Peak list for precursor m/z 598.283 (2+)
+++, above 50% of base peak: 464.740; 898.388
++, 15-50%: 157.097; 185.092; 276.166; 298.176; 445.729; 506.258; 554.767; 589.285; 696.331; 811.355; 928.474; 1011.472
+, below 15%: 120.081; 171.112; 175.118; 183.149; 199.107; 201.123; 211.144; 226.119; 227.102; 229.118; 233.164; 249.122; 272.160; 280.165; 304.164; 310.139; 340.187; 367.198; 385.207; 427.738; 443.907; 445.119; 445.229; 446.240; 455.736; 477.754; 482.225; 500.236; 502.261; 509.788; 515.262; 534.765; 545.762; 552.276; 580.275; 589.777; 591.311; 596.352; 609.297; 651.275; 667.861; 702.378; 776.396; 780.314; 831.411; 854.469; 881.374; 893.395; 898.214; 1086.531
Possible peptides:
1. SPLSDSGFETR - confident, 99%
Modifications: none
Formula: C50H78N14O20
Matched intensity: 57%
Bond coverage: 9 of 10
From protein: Ankyrin-3 (Ank3, O70511)
Species: Rattus norvegicus
Neutral mass: 1194.551 Da
Order not fixed by the main ion series: F8-E9
Annotation: imm. F (120.08) | a2 (157.10) | y1 (175.12) | internal-PL-CO (183.15) | b2 (185.09) | internal-LS (201.12) | internal-PL (211.14) | y2 (276.17) | b3-H2O (280.17) | b3 (298.18) | b4-H2O (367.20) | b4 (385.21) | b5-H2O (482.23) | b5 (500.24) | y10-H2O^2 (545.76) | y4 (552.28) | y10^2 (554.77) | y5 (609.30) | y6 (696.33) | y7 (811.36) | y8 (898.39) | y9 (1011.47)

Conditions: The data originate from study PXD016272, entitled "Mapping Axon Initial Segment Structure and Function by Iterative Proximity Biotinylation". The analysed material came from Rattus norvegicus. Conditions of this sample: strain: Sprague-Dawley; material: primary hippocampal neurons; extract: streptavidin pull-down of biotinylated proteins. The sample was digested using trypsin. The method of fragmentation was HCD.